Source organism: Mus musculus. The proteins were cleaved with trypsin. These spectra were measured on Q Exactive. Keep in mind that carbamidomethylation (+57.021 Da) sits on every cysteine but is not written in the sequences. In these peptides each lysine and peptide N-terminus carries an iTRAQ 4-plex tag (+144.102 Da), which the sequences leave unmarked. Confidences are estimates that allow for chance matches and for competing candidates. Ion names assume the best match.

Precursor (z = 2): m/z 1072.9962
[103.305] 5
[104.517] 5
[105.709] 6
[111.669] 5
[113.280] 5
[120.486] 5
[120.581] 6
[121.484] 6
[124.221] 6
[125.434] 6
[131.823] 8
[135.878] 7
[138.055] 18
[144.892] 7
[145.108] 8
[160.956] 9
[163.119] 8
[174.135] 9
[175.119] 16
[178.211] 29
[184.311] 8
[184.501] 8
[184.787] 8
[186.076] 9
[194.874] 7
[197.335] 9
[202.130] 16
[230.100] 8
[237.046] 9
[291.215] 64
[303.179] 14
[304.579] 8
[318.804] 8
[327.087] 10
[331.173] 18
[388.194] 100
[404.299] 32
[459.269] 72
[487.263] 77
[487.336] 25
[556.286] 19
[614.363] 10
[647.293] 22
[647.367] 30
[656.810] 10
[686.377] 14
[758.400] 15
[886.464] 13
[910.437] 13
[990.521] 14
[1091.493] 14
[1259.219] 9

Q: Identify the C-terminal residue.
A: Residue: lysine (K).

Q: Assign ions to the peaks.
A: 145.108 is tag ion, 174.135 is a1, 202.130 is b1, 291.215 is y1, 303.179 is a2, 331.173 is b2, 388.194 is b3, 404.299 is y2, 459.269 is a4, 487.263 is b4, 487.336 is y3-CH4SO, 647.293 is b5, 647.367 is y4-CH4SO, 990.521 is y7-CH4SO, 1091.493 is b9

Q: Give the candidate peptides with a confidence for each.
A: GEGVCTTQNSQQCM(+15.99)LK
ID confidence: 99%

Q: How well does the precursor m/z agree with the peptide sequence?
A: The mass error is -5.8 ppm, as the calculated m/z is 1073.0025.

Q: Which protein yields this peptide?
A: Acrosomal protein SP-10 (Acrv1, P50289), residues 201 to 216.

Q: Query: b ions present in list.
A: b1, b2, b3, b4, b5 and b9.